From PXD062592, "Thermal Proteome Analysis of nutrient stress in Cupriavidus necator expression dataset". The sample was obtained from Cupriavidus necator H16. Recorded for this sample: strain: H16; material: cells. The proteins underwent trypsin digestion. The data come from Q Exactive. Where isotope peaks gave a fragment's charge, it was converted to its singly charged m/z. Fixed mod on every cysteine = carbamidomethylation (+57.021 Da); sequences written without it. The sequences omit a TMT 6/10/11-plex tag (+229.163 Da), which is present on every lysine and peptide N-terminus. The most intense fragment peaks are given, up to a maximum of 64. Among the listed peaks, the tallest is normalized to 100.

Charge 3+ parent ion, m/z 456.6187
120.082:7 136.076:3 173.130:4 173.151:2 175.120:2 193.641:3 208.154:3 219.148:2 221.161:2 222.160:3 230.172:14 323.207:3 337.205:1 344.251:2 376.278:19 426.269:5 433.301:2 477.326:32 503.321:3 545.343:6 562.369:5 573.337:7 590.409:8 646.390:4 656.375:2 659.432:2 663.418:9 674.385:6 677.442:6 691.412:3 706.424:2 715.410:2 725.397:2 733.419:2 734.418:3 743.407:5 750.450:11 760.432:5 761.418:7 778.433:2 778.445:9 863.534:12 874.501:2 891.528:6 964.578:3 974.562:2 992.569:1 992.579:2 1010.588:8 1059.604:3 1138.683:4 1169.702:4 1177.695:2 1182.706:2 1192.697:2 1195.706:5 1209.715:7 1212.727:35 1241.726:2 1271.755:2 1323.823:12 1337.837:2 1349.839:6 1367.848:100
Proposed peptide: RGFTSLTK (99%)
Formula: C56[13C]8H108N14[15N]2O16; Precursor error: +0.3 ppm; Bond coverage: 5 of 7; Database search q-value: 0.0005; Source protein: Large ribosomal subunit protein uL15 (rplO, Q0K638); Taxon: Cupriavidus necator; Observed mass: 1366.834 Da; Stretches of unproven order: G2-T4
Peaks accounted for: 1367.848: precursor, 477.326: y2, 376.278: y1, 230.172: intact tag, 863.534: a6, 750.450: a5, 663.418: a4, 778.445: b5, 590.409: y3, 761.418: b5-NH3, 573.337: b3-NH3, 120.082: F immonium, 674.385: b4-NH3, 891.528: b6, 677.442: y4, 562.369: a3, 426.269: b2-NH3, 760.432: b5-H2O, 691.412: b4, 193.641: b1^2+, 964.578: y7-H2O, 974.562: b7-H2O, 659.432: y4-H2O, 874.501: b6-NH3, 337.205: b4-H2O^2+, 992.569: b7